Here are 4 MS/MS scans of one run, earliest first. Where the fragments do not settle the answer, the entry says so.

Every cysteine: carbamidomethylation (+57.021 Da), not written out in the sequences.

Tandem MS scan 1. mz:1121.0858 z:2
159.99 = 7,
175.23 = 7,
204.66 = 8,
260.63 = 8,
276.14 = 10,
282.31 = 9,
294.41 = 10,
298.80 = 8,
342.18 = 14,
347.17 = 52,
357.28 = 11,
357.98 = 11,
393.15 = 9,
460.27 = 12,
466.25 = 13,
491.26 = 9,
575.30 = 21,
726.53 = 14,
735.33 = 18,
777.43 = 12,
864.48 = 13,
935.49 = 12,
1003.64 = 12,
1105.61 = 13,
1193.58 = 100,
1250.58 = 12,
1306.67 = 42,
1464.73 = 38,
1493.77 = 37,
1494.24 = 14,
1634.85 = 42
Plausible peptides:
1. AFQFLGLSALPTFICN[Deamidated]DVVK - very likely
Bond coverage: 8 of 19
Neutral mass: 2240.157 Da
Peak assignments:
int. FQ	276.14
b3	347.17
y4	460.27
y5	575.30
y6	735.33
b7	777.43
b9	935.49
y10	1193.58
y11	1306.67
y13	1464.73
y15	1634.85

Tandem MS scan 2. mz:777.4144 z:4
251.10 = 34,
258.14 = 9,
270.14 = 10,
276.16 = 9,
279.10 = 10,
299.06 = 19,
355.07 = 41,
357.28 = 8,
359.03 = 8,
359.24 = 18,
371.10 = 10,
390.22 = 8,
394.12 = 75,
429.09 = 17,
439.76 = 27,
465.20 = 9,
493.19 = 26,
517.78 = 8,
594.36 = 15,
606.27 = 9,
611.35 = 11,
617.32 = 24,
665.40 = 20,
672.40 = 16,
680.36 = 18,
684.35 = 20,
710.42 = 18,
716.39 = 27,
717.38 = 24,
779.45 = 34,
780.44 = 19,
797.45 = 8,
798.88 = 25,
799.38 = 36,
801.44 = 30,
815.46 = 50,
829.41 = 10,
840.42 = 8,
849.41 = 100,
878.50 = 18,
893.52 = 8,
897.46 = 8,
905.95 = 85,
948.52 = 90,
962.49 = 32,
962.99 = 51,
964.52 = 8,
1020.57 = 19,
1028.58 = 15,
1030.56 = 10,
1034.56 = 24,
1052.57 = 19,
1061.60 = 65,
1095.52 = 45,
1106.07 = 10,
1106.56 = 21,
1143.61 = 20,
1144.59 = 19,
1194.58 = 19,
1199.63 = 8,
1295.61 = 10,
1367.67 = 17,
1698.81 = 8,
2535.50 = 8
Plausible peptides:
1. LLVINDFVAQAYAISAMQENDLAQIGGIK selected as M+1 - long shot
Neutral mass: 3105.628 Da (M+1 peak)
Peak assignments:
b7-H2O	797.45
b7	815.46
y10	1028.58

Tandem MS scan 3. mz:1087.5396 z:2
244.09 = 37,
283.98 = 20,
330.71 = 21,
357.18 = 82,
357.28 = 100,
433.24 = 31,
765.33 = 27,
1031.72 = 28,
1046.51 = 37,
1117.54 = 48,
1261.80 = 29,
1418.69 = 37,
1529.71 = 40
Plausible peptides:
1. NEISAIQGMIAN[Deamidated]AQEAVAQSK - toss-up
2. NEISAIQGMIANAQ[Deamidated]EAVAQSK - long shot
Neutral mass: 2173.065 Da
Peak assignments for the first candidate:
b2	244.09
b3	357.18
y4	433.24
y10	1046.51
y11	1117.54
y14	1418.69
y15-NH3	1529.71

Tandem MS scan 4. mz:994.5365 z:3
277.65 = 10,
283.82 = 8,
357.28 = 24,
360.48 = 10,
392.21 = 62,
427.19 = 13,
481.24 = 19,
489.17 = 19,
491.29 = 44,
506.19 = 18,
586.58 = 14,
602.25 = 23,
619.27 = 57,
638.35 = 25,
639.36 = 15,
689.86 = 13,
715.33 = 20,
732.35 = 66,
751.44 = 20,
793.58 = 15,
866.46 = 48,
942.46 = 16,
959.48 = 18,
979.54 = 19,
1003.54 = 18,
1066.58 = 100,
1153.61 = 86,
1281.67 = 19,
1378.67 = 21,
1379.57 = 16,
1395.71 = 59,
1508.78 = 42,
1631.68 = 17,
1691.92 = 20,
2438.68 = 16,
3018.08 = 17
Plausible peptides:
1. IDNKFIINPNTSLLNQSSLDLFVSGTK selected as M+3 - likely
Neutral mass: 2980.588 Da (M+3 peak)
Peak assignments:
y4	392.21
y5	491.29
y6	638.35
y7	751.44
y8	866.46
y9	979.54
y10	1066.58
y11	1153.61
y12	1281.67
y13-NH3	1378.67
y13	1395.71

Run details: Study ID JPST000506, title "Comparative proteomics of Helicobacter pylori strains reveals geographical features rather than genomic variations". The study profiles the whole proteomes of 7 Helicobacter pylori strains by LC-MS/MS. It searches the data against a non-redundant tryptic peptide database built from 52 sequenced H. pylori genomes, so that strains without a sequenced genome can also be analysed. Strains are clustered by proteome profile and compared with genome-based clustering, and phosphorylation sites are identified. Sample details: organism: Helicobacter pylori. Digestion was done with trypsin.